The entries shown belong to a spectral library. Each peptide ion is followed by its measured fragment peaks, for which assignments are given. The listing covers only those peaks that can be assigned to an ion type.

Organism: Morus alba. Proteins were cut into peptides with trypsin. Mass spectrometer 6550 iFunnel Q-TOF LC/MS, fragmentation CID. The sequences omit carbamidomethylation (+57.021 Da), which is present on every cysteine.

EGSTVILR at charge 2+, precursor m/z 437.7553
60.044 / 11 = immonium S; 72.080 / 13 = immonium V;
74.059 / 10 = immonium T; 86.094 / 42 = immonium L/I;
102.055 / 18 = a1; 169.061 / 17 = b2-18;
175.119 / 50 = y1; 187.069 / 22 = b2;
288.201 / 41 = y2; 292.195 / 23 = y5-18^2+;
335.721 / 10 = y6-18^2+; 357.136 / 13 = b4-18;
401.286 / 100 = y3; 428.750 / 22 = parent-18^2+;
429.240 / 11 = parent-17^2+; 456.203 / 34 = b5-18;
500.355 / 22 = y4; 569.290 / 18 = b6-18;
601.396 / 15 = y5; 688.431 / 26 = y6
Reliability: very high

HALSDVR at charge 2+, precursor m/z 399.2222
110.068 / 33 = immonium H; 158.091 / 13 = y1-17;
181.110 / 9 = a2; 185.129 / 11 = int AL;
209.104 / 23 = b2; 274.185 / 100 = y2;
322.182 / 15 = b3; 506.241 / 8 = b5-18;
524.247 / 55 = b5; 589.320 / 7 = y5;
660.373 / 11 = y6
Reliability: high